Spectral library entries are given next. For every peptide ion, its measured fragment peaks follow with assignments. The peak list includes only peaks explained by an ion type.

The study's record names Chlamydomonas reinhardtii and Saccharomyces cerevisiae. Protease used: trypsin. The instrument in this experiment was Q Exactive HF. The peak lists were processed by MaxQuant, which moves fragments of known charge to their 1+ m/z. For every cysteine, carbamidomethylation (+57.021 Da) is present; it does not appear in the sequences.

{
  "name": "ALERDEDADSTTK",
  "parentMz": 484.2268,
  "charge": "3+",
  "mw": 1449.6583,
  "ions": {"102.055": [77, "immonium E"], "129.102": [979, "y1-H2O"], "130.087": [175, "y1-NH3"], "147.113": [392, "y1"], "157.134": [805, "a2"], "185.129": [165, "b2"], "248.161": [234, "y2"], "349.209": [92, "y3"], "436.240": [205, "y4"], "551.268": [173, "y5"], "622.305": [149, "y6"], "737.334": [113, "y7"], "829.367": [127, "b7"], "1248.540": [176, "y11-H2O"], "1266.544": [999, "y11"], "1379.630": [327, "y12"]}
}
ID confidence: 99%

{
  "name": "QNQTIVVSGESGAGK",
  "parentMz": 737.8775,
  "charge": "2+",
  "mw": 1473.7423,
  "ions": {"129.102": [347, "y1-H2O"], "147.113": [206, "y1"], "204.135": [159, "y2"], "226.083": [154, "b2-NH3"], "243.109": [359, "b2"], "354.140": [152, "b3-NH3"], "419.224": [231, "y5"], "455.185": [268, "b4-NH3"], "567.284": [326, "b5-H2O"], "605.289": [258, "y7"], "692.324": [622, "y8"], "791.389": [590, "y9"], "890.459": [999, "y10"], "1003.543": [320, "y11"], "1104.591": [251, "y12"]}
}
ID confidence: 99%